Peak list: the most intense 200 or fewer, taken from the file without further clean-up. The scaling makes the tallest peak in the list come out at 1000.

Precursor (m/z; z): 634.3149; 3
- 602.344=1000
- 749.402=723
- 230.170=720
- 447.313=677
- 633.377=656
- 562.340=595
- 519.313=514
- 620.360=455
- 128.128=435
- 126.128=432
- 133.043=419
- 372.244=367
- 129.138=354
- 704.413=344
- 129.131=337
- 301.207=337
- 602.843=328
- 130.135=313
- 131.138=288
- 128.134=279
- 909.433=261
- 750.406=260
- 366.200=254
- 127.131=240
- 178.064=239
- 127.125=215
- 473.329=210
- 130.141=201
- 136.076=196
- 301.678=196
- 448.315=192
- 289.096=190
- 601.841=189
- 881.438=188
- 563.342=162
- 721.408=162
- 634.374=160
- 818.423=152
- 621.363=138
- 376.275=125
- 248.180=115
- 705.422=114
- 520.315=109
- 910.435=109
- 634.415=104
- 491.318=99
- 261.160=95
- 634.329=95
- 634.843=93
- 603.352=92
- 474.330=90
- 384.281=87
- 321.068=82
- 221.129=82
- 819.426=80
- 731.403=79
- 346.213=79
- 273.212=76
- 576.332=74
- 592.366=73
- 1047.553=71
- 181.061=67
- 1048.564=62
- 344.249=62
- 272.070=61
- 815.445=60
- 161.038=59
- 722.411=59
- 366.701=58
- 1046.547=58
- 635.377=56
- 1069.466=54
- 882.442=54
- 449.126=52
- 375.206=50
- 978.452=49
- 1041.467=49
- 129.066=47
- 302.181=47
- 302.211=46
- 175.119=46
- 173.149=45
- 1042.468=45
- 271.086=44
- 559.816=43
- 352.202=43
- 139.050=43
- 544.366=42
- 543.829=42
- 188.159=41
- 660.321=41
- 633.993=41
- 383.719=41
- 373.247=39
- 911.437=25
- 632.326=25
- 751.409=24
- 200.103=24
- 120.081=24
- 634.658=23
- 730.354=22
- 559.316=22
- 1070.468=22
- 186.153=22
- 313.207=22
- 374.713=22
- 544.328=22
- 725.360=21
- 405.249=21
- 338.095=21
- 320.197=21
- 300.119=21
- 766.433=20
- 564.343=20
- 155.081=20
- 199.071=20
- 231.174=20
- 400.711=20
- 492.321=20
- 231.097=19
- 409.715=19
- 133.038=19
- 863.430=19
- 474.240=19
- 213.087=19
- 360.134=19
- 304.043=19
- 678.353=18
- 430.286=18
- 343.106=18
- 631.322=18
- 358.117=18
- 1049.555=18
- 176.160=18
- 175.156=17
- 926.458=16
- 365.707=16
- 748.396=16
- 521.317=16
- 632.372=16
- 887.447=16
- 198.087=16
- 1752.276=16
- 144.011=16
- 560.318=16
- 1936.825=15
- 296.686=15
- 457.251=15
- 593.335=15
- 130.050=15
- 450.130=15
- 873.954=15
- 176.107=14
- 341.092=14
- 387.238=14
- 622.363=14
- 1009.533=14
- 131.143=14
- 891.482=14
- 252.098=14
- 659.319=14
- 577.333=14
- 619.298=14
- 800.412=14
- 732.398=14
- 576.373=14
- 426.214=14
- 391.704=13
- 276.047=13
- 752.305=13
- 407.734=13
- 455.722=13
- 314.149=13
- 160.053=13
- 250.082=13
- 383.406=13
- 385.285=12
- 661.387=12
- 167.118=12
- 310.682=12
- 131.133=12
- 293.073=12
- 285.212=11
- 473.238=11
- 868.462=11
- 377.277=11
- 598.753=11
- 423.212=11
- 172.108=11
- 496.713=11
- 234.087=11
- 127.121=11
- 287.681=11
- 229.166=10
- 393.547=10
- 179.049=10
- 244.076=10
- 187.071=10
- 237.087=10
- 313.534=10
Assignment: (tmt)-AAFTEC(cam)C(cam)QAADK(tmt)A
Match confidence: confident
Chemical formula: C74[13C]8H131N19[15N]2O26S2
Theoretical neutral mass: 1899.9225 Da
Explained intensity: 67%
Source protein: Albumin (ALB, P02768)
Position in protein: 187-199
Taxon: Homo sapiens
Observed mass: 1899.923 Da
Peptide ends: one end was not made by the enzyme
Order not shown by the fragments: K12-A13
Peak assignments: 120.081 F immonium, 126.128 tag reporter, 127.121 tag reporter, 127.125 tag reporter, 127.131 tag reporter, 128.128 tag reporter, 128.134 tag reporter, 129.131 tag reporter, 129.138 tag reporter, 130.135 tag reporter, 130.141 tag reporter, 131.133 tag reporter, 131.138 tag reporter, 131.143 tag reporter, 133.043 C(cam) immonium, 172.108 internal QA-CO, 187.071 internal AD, 200.103 internal QA, 213.087 internal TE-H2O, 230.170 tag ion, 231.097 internal TE, 231.174 tag ion 13C, 273.212 a1+, 289.096 internal C(cam)Q, 293.073 internal C(cam)C(cam)-CO, 301.207 b1+, 302.211 b1+ 13C, 321.068 internal C(cam)C(cam), 344.249 a2+, 360.134 internal C(cam)QA, 372.244 b2+, 373.247 b2+ 13C, 407.734 y6-H2O++, 430.286 y2-NH3+, 447.313 y2+, 448.315 y2+ 13C, 449.126 internal C(cam)C(cam)Q, 450.130 internal C(cam)C(cam)Q 13C, 491.318 a3+, 492.321 a3+ 13C, 519.313 b3+, 520.315 b3+ 13C, 521.317 b3+ 13C2, 544.328 y3-H2O+, 562.340 y3+, 563.342 y3+ 13C, 564.343 y3+ 13C2, 592.366 a4+, 602.344 b4-H2O+, 603.352 b4-H2O+ 13C, 620.360 b4+, 621.363 b4+ 13C, 622.363 b4+ 13C2, 704.413 y5+, 705.422 y5+ 13C, 721.408 a5+, 722.411 a5+ 13C, 749.402 b5+, 750.406 b5+ 13C, 751.409 b5+ 13C2, 815.445 y6-NH3+, 881.438 a6+, 882.442 a6+ 13C, 909.433 b6+, 910.435 b6+ 13C, 911.437 b6+ 13C2, 1041.467 a7+, 1042.468 a7+ 13C, 1069.466 b7+, 1070.468 b7+ 13C

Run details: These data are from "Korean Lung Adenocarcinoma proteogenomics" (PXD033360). Sample species: Homo sapiens. Sample details: material: lung tissue; clinical group: never-smoker lung adenocarcinoma without EGFR or ALK alteration; extract: tryptic peptides, high-pH reversed-phase fraction, global proteome; fraction: 12. Digestion enzyme: trypsin. The measurements used Q Exactive as the mass spectrometer and HCD for fragmentation.